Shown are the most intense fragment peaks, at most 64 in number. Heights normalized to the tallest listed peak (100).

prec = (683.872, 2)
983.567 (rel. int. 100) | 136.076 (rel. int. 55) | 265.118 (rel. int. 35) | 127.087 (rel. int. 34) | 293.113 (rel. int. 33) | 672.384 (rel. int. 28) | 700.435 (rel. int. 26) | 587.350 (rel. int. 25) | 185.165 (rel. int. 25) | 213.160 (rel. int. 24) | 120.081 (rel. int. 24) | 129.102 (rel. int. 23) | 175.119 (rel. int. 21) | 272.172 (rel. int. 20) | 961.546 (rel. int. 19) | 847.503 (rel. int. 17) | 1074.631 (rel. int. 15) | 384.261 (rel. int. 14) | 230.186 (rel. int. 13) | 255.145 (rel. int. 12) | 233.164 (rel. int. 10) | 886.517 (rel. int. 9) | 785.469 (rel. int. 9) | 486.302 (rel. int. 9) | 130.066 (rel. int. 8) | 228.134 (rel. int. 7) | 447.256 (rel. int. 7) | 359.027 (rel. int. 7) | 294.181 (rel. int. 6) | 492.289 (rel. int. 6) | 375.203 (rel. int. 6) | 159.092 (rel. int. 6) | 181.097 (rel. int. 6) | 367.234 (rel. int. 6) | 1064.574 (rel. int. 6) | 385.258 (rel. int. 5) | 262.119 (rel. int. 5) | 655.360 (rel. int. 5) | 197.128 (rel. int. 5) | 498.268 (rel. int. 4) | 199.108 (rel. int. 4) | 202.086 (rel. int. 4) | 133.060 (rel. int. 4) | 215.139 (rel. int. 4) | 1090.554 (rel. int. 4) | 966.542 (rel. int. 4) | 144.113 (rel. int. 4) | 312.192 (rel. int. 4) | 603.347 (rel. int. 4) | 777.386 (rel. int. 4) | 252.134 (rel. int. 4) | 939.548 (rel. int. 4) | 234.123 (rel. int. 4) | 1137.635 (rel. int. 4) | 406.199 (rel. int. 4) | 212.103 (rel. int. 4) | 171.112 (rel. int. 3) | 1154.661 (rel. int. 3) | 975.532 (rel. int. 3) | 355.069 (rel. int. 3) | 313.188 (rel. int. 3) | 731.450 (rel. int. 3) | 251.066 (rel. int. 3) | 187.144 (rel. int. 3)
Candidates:
- YELNFLTTIPR: almost certain
Elemental formula: C64H99N15O18; Intensity explained: 47%; Bonds covered: 9 of 10; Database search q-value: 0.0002; Taxon: Salpingoeca rosetta; Neutral mass: 1365.729 Da; Order not shown by the fragments: Y1-E2
Fragment annotation: imm(F) at 120.08, imm(Y) at 136.08, y1 at 175.12, internal LT-CO at 187.14, internal LT-H2O at 197.13, internal LT at 215.14, internal LN at 228.13, internal NF-CO at 234.12, y2-NH3 at 255.15, internal NF at 262.12, a2 at 265.12, y2 at 272.17, b2 at 293.11, y5²⁺ at 294.18, internal TIP at 312.19, internal LNF at 375.20, y3 at 385.26, b3 at 406.20, y4 at 486.30, y5 at 587.35, y6 at 700.44, y7 at 847.50, y8 at 961.55, y9 at 1074.63

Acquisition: Digested with trypsin.